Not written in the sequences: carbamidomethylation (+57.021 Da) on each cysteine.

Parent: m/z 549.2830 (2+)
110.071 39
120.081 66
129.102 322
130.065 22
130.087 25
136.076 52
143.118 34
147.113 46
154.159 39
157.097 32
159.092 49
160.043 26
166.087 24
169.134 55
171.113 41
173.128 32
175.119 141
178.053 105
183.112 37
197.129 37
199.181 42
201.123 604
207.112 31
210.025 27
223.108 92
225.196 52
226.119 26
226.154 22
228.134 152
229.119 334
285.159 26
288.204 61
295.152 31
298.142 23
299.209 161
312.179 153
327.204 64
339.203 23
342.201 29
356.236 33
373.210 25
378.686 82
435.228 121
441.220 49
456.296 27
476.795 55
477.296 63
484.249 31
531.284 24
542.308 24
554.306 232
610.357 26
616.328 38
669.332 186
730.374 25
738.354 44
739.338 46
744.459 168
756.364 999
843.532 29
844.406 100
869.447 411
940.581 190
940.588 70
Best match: DLISDLEHR
Confidence: 99%
Not ruled out: none
Modifications: none | Chemical formula: C46H76N14O17 | Intensity explained: 56% | Bond coverage: 7 of 8 | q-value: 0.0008 | Source protein: Tripartite motif-containing protein 6 (Trim6, Q8BGE7) | Location: 232-240 | Neutral mass: 1096.551 Da | Order not fixed by the main ion series: D1-L2
Fragment matches:
imm(H): 110.071
y1: 175.119
a2: 201.123
b2: 229.119
y2-NH3: 295.152
y2: 312.179
b3: 342.201
y6^2: 378.686
y7^2: 435.228
y3: 441.220
y4: 554.306
y5: 669.332
y6-H2O: 738.354
y6-NH3: 739.338
y6: 756.364
y7: 869.447

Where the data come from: The analysed material came from Mus musculus. Conditions of this sample: strain: EGFP-SSC cell line; material: spermatogonial stem cell lysate; treatment: H3S10ph peptide bait; time: 48 h differentiation co-culture; extract: biotin-streptavidin peptide pull-down, on-bead digest. Proteins were proteolysed with trypsin. MS used: Orbitrap Fusion Lumos. Where isotope peaks gave a fragment's charge, it was converted to its singly charged m/z.